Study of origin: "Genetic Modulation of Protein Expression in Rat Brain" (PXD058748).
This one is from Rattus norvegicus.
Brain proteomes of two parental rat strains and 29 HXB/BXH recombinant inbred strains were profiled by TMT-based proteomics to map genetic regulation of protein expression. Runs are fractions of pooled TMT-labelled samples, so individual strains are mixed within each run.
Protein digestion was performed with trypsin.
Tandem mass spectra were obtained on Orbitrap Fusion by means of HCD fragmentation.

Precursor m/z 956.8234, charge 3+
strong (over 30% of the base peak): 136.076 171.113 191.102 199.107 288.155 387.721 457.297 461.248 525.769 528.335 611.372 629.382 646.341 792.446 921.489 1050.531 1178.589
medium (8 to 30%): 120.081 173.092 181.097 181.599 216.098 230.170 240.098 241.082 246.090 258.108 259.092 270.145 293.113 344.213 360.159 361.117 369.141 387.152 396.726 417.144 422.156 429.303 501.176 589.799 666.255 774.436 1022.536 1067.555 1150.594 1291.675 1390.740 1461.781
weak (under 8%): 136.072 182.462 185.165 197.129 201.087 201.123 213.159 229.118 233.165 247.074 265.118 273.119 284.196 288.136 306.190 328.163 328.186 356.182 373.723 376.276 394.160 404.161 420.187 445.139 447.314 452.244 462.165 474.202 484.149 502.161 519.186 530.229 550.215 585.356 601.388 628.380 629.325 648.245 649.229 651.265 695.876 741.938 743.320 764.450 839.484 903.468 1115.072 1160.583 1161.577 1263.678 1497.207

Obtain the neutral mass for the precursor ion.
Taking the proton mass 1.00728 off the m/z and then multiplying by 3 gives 2867.448 Da.

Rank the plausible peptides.
[TMT6plex]-NIATYEEQLVALFGTNMDIVEPTA
Match probability: 99%

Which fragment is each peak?
191.102 -> y2, 288.155 -> y3, 344.213 -> b1, 457.297 -> b2, 528.335 -> b3, 629.382 -> b4, 792.446 -> b5, 921.489 -> b6, 1050.531 -> b7, 1178.589 -> b8, 1291.675 -> b9, 1390.740 -> b10, 1461.781 -> b11, 173.092 -> y2-18, 270.145 -> y3-18, 611.372 -> b4-18, 774.436 -> b5-18, 1160.583 -> b8-18, 429.303 -> a2, 601.388 -> a4, 764.450 -> a5, 1022.536 -> a7, 1150.594 -> a8, 1263.678 -> a9, 171.113 -> int VA, 181.097 -> int PT-18, 185.165 -> int LV-28, 199.107 -> int PT, 201.123 -> int DI-28, 213.159 -> int LV, 216.098 -> int TN, 229.118 -> int DI, 240.098 -> int EQ-18, 241.082 -> int EE-18, 246.090 -> int NM, 247.074 -> int MD, 258.108 -> int EQ, 259.092 -> int EE, 265.118 -> int TY, 273.119 -> int GTN, 284.196 -> int LVA, 293.113 -> int YE, 328.186 -> int DIV, 360.159 -> int MDI, 361.117 -> int NMD, 369.141 -> int EEQ-18, 387.152 -> int EEQ, 394.160 -> int TYE, 404.161 -> int GTNM, 420.187 -> int FGTN, 422.156 -> int YEE, 462.165 -> int TNMD, 474.202 -> int NMDI, 550.215 -> int YEEQ, 120.081 -> immonium F, 136.076 -> immonium Y, 230.170 -> cleaved tag, 1161.577 -> b8-18 iso1

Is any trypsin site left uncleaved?
None.

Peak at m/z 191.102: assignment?
What appears at m/z 191.102 is y2, namely the last 2 residues (TA), charge 1+.

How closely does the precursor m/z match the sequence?
Calculated m/z: 956.8228; error: +0.6 ppm.